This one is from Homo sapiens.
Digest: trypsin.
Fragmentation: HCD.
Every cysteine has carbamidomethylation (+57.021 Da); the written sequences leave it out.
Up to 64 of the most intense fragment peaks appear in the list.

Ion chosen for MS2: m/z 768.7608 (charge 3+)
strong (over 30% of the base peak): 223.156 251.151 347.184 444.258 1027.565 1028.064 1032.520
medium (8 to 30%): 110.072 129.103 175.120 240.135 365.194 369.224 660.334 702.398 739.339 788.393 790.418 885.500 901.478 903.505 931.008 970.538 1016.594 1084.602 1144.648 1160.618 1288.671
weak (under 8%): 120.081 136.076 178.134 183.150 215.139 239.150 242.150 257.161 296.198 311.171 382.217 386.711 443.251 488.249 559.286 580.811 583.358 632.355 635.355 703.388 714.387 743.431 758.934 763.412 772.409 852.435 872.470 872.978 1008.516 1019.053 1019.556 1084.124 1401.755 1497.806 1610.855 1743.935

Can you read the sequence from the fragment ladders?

Precursor at m/z 768.7608 and 3+, hence neutral mass 2303.261 Da.

y series | from C-terminus | start H2O + H+ (19.018):
y1 175.120: +156.102 = R
y? 444.258: +269.138 = a gap (residues unknown)
y? 559.286: +115.028 = D
y? 660.334: +101.048 = T
y? 788.393: +128.059 = Q
y? 901.478: +113.085 = L/I
y? 1032.520: +131.042 = M
y? 1160.618: +128.098 = K
y? 1288.671: +128.053 = Q
y? 1401.755: +113.084 = L/I
y? 1743.935: +342.180 = a gap consistent with R + W
Difference between MH+ and the last y ion: 560.33 = a gap (residues unknown)

Stepping through the b ions from the N-terminus, beginning from a proton (1.007):
b2 251.151: +250.144 = a gap consistent with H + L/I
b3 365.194: +114.043 = N
b? 632.355: +267.161 = a gap (residues unknown)
b? 703.388: +71.033 = A
b? 790.418: +87.030 = S
b? 903.505: +113.087 = L/I
b? 1016.594: +113.089 = L/I
b? 1144.648: +128.054 = Q

Across the two ladders, b 365.194 to the complement of y 1743.935: 196.15 = a gap (residues unknown)
Across the two ladders, b 632.355 to the complement of y 1743.935: 71.01 = A

Sequence with mass gaps: [250.144]N[196.15]AASLLQKMLQTD[269.138]R. Any L could be I.

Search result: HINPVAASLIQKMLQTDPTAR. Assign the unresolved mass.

HI accounts for the 250.144 gap (calc. 250.143).
PV accounts for the 196.15 gap (calc. 196.121).
PTA accounts for the 269.138 gap (calc. 269.138).
The whole peptide comes to 2303.242 Da, against 2303.261 measured.

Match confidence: 0.99
Identified fragments: 444.258 y4; 1028.064 y19^2 isotope; 223.156 a2; 251.151 b2; 1027.565 y19^2; 347.184 b3-H2O; 1032.520 y9; 110.072 Imm-H; 901.478 y8; 970.538 y18^2; 788.393 y7; 931.008 b17^2; 903.505 b9; 1160.618 y10; 365.194 b3; 1288.671 y11; 1144.648 b11; 1016.594 b10; 660.334 y6; 175.120 y1; 885.500 b9-H2O; 790.418 b8; 702.398 b13^2; 772.409 b8-H2O; 1401.755 y12; 1019.556 y19-NH3^2 isotope; 580.811 y10^2; 703.388 b7; 632.355 b6; 559.286 y5; 386.711 b8-H2O^2; 443.251 b9-H2O^2; 872.978 y16^2 isotope; 242.150 int IQ; 758.934 b14^2; 1497.806 y13-NH3; 311.171 int NPV; 257.161 int QK; 872.470 y16^2; 1019.053 y19-NH3^2; 1743.935 y16